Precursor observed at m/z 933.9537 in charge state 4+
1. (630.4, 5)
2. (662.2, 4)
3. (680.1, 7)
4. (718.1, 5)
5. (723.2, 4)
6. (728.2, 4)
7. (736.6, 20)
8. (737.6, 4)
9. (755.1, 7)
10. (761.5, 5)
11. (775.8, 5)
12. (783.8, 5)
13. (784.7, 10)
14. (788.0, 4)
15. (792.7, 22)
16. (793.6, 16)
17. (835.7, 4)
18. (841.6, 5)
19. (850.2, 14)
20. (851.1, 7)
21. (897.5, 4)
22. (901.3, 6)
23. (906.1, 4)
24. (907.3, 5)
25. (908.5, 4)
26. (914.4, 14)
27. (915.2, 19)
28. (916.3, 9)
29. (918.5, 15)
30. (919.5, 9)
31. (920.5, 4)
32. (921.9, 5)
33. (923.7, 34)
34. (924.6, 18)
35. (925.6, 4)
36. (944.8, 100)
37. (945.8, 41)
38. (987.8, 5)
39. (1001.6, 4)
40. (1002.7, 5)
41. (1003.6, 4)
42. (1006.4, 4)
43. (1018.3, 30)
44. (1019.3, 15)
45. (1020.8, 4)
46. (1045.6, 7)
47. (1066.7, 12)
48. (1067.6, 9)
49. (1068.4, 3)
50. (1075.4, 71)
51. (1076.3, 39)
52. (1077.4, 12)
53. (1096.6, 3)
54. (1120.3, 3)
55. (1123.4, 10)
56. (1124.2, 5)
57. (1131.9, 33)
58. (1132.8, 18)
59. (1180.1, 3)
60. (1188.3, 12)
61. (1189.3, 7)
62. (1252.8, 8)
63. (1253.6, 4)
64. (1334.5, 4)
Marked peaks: 792.7 y7, 944.8 y16^2, 1018.3 y17^2 +M[Oxidation], 1075.4 y18^2 +N, 1131.9 y19^2 +L, 1188.3 y20^2 +I, 1252.8 y21^2 +E, 1334.5 y22^2 +Y, 761.5 b6, 1066.7 b9 +SAF, 736.6 b12^2 +YEI, 850.2 b14^2 +LN, 923.7 b15^2 +M[Oxidation], 1067.6 b9 M+1
Proposed peptides:
1. FNKDQQSAFYEILNM[Oxidation]PNLNEEQRN[Deamidated]GFIQSLK 55%
2. FNKDQQSAFYEILNM[Oxidation]PNLNEEQRNGFIQ[Deamidated]SLK 15%
3. FNKDQQSAFYEILNM[Oxidation]PNLN[Deamidated]EEQRNGFIQSLK 5%
4. something else 25%
The site of the modification is ambiguous.

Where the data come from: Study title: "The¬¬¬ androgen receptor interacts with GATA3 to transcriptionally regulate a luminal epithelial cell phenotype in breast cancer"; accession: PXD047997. Sample organism: Homo sapiens. Sample details: material: breast cancer cell line chromatin; extract: chromatin immunoprecipitation (RIME). Digest: trypsin. Acquisition details: instrument LTQ Orbitrap Velos, fragmentation CID. The fragment scans are low resolution (about ±0.5 m/z).